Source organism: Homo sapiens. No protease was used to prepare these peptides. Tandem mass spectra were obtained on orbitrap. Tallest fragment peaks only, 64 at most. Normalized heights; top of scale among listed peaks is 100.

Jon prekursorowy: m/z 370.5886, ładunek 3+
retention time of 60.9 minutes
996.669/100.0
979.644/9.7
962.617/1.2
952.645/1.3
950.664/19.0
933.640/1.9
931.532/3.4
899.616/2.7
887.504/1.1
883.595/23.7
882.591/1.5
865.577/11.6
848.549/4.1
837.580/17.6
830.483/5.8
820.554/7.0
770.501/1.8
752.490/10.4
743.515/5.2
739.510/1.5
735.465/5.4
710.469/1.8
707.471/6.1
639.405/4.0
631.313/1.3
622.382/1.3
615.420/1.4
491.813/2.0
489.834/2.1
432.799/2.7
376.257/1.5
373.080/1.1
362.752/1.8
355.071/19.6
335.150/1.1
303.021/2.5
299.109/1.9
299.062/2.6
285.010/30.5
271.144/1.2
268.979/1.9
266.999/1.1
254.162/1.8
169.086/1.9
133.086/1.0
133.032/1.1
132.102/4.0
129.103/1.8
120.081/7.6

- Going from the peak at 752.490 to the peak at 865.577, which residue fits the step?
  The spacing of 113.087 matches leucine or isoleucine (L/I), whose residue mass is 113.084.

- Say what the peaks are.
  132.102 is y1; 615.420 is y5; 743.515 is y6; 899.616 is y7; 996.669 is y8; 752.490 is b6; 865.577 is b7; 489.834 is b8 2+; 882.591 is y7-NH3; 979.644 is y8-NH3; 735.465 is b6-NH3; 848.549 is b7-NH3; 837.580 is a7; 254.162 is int. PR; 639.405 is int. PRKTR

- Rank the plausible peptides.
  LPRKTRIIL
Confidence: secure, 99%